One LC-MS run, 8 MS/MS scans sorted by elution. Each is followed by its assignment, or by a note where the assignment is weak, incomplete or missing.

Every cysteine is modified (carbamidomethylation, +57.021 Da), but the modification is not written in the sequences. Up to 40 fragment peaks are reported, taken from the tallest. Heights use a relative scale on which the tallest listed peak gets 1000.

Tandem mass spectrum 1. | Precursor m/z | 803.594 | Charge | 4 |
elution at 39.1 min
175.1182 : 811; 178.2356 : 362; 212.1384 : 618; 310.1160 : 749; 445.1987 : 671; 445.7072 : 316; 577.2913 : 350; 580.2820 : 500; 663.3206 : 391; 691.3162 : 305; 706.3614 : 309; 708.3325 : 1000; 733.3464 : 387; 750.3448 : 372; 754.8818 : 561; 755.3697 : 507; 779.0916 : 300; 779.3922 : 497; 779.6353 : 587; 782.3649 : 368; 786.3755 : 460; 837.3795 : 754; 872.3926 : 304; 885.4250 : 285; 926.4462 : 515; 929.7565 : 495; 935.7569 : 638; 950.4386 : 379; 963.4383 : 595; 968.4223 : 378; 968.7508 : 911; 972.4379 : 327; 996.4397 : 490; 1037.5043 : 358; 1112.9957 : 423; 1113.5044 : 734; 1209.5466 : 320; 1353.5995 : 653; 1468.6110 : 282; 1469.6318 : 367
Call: KT(+79.97)PEGRAS(+79.97)PALGSGHHDGSGDSLEMSSLDR (good)
Bonds covered: 11 of 29 | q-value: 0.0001 | Neutral mass: 3210.347 Da
Fragment assignments:
* 175.1182 = y1
* 577.2913 = y5
* 708.3325 = y6
* 837.3795 = y7
* 1037.5043 = y9
* 1209.5466 = y11
* 1353.5995 = y13
* 1468.6110 = y14
* 1112.9957 = y22 2+
* 310.1160 = b2
* 1469.6318 = b14
* 691.3162 = y6-NH3
* 212.1384 = b2-H3PO4
* 445.1987 = b8-H3PO4 2+
* 779.0916 = precursor-H3PO4 4+
* 1113.5044 = y22 2+ isotope

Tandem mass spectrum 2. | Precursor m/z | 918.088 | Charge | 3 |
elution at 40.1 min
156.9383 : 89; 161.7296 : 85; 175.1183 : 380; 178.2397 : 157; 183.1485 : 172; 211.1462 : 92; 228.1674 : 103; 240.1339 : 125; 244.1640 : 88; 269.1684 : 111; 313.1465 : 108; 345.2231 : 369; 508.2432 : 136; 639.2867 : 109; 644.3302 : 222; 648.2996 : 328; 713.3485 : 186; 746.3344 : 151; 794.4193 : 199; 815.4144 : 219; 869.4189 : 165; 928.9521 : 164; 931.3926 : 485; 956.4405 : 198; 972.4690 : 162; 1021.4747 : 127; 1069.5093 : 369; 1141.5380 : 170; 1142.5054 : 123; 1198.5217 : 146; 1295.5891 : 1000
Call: ISHTS(+79.97)PDIPLSTQPGGQENCAHAVR (fair); else IS(+79.97)HTSPDIPLSTQPGGQENCAHAVR (speculative); else ISHT(+79.97)SPDIPLSTQPGGQENCAHAVR (speculative)
The fragments leave the site open.
From protein: Synaptotagmin-9 (Syt9, Q9R0N9) | Location: 129-153 | Neutral mass: 2751.242 Da
Fragment assignments (first sequence):
* 175.1183 = y1
* 345.2231 = y3
* 713.3485 = y6
* 956.4405 = y8
* 1198.5217 = y11
* 1295.5891 = y12
* 648.2996 = y12 2+
* 931.3926 = b8
* 1141.5380 = b10
* 639.2867 = y12-H2O 2+
* 508.2432 = b5-H3PO4

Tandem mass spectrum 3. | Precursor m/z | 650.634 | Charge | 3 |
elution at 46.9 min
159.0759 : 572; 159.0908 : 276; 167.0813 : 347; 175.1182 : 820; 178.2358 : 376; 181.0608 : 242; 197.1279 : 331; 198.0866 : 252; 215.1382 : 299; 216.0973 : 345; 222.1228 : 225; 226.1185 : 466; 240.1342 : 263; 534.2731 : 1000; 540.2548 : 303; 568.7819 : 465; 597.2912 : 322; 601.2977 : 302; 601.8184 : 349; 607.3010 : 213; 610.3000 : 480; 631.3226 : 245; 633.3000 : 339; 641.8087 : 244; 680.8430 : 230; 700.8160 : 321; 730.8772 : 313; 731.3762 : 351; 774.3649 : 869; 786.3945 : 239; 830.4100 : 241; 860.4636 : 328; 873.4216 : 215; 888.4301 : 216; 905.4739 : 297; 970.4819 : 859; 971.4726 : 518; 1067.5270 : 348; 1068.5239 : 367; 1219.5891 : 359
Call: SASQGALTS(+79.97)PPVSFNNHR (good)
Bonds covered: 7 of 17 | From protein: Rho GTPase-activating protein 21 (Arhgap21, Q6DFV3) | Location: 470-487 | Neutral mass: 1948.880 Da
Fragment assignments:
* 175.1182 = y1
* 540.2548 = y4
* 774.3649 = y6
* 873.4216 = y7
* 970.4819 = y8
* 1067.5270 = y9
* 534.2731 = y9 2+
* 159.0759 = b2
* 568.7819 = y10-H3PO4 2+
* 597.2912 = b7-H2O
* 1068.5239 = y9 isotope

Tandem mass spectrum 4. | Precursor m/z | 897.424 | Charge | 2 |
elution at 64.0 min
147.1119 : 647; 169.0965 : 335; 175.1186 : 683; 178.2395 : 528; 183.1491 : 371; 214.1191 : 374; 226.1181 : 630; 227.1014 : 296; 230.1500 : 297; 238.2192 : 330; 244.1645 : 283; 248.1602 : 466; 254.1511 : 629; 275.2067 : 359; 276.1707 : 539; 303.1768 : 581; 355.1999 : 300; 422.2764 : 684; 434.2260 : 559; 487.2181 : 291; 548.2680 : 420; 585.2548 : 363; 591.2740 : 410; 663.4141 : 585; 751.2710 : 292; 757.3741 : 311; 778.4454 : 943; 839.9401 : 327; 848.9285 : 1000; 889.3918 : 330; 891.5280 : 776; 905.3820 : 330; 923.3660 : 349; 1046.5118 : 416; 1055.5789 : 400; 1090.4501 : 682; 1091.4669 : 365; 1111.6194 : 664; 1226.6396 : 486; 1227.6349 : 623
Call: LAS(+79.97)TDDGYIDLQFKK (fair); else LAST(+79.97)DDGYIDLQFKK (speculative)
The fragments leave the site open.
From protein: Transmembrane protein 230 (Tmem230, Q8CIB6) | Location: 22-36 | Neutral mass: 1792.833 Da
Fragment assignments (first sequence):
* 147.1119 = y1
* 275.2067 = y2
* 422.2764 = y3
* 663.4141 = y5
* 778.4454 = y6
* 891.5280 = y7
* 1111.6194 = y9
* 1226.6396 = y10
* 254.1511 = b3-H3PO4
* 355.1999 = b4-H3PO4
* 585.2548 = b6-H3PO4
* 1227.6349 = y10 isotope

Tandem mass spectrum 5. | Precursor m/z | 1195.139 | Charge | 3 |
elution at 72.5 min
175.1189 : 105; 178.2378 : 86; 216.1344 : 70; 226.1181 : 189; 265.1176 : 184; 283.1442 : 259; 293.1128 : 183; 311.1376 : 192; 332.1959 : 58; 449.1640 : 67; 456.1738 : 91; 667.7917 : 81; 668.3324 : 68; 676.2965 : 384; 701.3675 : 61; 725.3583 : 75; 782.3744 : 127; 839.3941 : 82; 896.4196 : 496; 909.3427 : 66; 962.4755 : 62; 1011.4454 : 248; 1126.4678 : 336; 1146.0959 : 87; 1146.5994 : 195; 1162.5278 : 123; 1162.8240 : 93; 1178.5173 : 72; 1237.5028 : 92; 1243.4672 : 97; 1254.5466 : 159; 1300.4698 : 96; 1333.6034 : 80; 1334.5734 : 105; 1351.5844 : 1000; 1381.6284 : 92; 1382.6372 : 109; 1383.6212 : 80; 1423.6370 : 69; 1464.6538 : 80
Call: FYYSEEDHGDGCS(+79.97)YTDLLPQDDGGGGGYSSVR (tentative); else FYYSEEDHGDGCSYT(+79.97)DLLPQDDGGGGGYSSVR (speculative); else FYYSEEDHGDGCSY(+79.97)TDLLPQDDGGGGGYSSVR (speculative)
The fragments leave the site open.
From protein: Potassium voltage-gated channel subfamily A member 4 (Kcna4, Q61423) | Location: 140-171 | Neutral mass: 3582.395 Da
Fragment assignments (first sequence):
* 175.1189 = y1
* 668.3324 = y6
* 725.3583 = y7
* 782.3744 = y8
* 839.3941 = y9
* 896.4196 = y10
* 1011.4454 = y11
* 1126.4678 = y12
* 1254.5466 = y13
* 1351.5844 = y14
* 676.2965 = y14 2+
* 1464.6538 = y15
* 311.1376 = b2
* 1243.4672 = b10
* 1300.4698 = b11
* 1237.5028 = y13-NH3
* 1334.5734 = y14-NH3
* 667.7917 = y14-NH3 2+
* 283.1442 = a2
* 226.1181 = int PQ
* 265.1176 = int YT
* 456.1738 = int PQDD

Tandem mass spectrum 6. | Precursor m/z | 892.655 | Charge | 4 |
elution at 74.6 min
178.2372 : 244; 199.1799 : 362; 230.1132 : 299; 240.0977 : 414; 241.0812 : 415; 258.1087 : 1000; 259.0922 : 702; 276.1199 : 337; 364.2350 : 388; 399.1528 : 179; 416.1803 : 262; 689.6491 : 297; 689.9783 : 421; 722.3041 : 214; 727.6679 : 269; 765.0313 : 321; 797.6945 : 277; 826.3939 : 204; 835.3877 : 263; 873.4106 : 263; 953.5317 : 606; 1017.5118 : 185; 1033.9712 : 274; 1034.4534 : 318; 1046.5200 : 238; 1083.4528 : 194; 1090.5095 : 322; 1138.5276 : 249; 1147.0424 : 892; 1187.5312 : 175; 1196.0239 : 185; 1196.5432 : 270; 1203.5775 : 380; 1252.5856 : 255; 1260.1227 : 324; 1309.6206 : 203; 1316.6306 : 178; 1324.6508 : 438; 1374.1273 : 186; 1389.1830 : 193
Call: LIHEDGIIRPYDRQES(+79.97)EGSDLLEQEMGTQE (fair); else LIHEDGIIRPYDRQESEGS(+79.97)DLLEQEMGTQE (speculative)
The fragments leave the site open.
From protein: Isoform 2 of Intermembrane lipid transfer protein VPS13C (Vps13c, Q8BX70-2) | Location: 3594-3623 | Neutral mass: 3566.591 Da
Fragment assignments (first sequence):
* 276.1199 = y2
* 364.2350 = b3
* 1138.5276 = b19 2+
* 1196.0239 = b20 2+
* 797.6945 = b20 3+
* 1252.5856 = b21 2+
* 835.3877 = b21 3+
* 258.1087 = y2-H2O
* 259.0922 = y2-NH3
* 416.1803 = y4-H2O
* 1017.5118 = b17-H3PO4 2+
* 1147.0424 = b20-H3PO4 2+
* 1187.5312 = b20-NH3 2+
* 1203.5775 = b21-H3PO4 2+
* 1260.1227 = b22-H3PO4 2+
* 1324.6508 = b23-H3PO4 2+
* 199.1799 = a2
* 230.1132 = int TQ

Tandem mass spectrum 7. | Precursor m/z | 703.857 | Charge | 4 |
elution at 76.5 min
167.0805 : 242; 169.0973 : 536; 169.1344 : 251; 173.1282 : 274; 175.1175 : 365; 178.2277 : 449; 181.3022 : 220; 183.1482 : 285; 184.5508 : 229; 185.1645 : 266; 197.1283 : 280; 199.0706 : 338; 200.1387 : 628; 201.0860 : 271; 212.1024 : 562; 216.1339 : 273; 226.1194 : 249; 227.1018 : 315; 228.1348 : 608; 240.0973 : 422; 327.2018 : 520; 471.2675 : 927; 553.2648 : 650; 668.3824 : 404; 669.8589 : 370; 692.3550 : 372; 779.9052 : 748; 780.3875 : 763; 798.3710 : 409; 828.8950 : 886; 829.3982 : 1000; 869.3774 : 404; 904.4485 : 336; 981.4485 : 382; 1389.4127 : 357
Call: NLVLTNGPALYPAATTSFSQKS(+79.97)PQAR (good)
Bonds covered: 6 of 25 | From protein: Protein FAM163B (Fam163b, Q8BUM6) | Location: 63-88 | Neutral mass: 2811.399 Da
Fragment assignments:
* 175.1175 = y1
* 471.2675 = y4
* 981.4485 = y8
* 828.8950 = y15 2+
* 829.3982 = y23 3+
* 228.1348 = b2
* 327.2018 = b3
* 668.3824 = y6-H3PO4
* 779.9052 = y15-H3PO4 2+
* 200.1387 = a2
* 169.0973 = int PA
* 226.1194 = int PQ

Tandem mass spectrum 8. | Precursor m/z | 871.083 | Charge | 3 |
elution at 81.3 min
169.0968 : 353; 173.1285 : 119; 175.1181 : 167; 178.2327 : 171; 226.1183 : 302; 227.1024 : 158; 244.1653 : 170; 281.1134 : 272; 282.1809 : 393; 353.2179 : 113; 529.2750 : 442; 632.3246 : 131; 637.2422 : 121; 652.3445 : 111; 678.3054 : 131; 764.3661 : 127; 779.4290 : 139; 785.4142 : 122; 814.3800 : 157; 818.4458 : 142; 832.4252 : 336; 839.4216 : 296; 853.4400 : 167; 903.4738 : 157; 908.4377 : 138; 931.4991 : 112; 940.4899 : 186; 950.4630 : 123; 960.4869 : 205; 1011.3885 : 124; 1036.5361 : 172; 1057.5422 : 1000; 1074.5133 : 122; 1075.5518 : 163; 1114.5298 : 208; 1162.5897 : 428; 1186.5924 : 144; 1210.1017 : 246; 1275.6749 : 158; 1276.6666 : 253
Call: VCS(+79.97)PIISGLYQGAGAPGAGGFGAQAPK (good)
Bonds covered: 6 of 26 | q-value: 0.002 | Neutral mass: 2610.227 Da
Fragment assignments:
* 244.1653 = y2
* 832.4252 = y9
* 903.4738 = y10
* 960.4869 = y11
* 1057.5422 = y12
* 529.2750 = y12 2+
* 637.2422 = b5
* 652.3445 = b6-H3PO4
* 226.1183 = int GAP

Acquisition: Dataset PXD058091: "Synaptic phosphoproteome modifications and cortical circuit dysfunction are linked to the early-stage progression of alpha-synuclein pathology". The material is from Mus musculus. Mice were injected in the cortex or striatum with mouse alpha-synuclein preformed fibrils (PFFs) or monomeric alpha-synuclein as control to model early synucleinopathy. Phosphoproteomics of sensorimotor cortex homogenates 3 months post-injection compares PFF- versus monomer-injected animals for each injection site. Recorded for this sample: strain: C57; material: sensorimotor cortex homogenate; treatment: alpha-synuclein preformed fibrils; time: 3 months post-injection; extract: phosphopeptide enrichment (PolyMAC). Digestion enzyme: trypsin. Spectra from Orbitrap Fusion Lumos, fragmentation method HCD.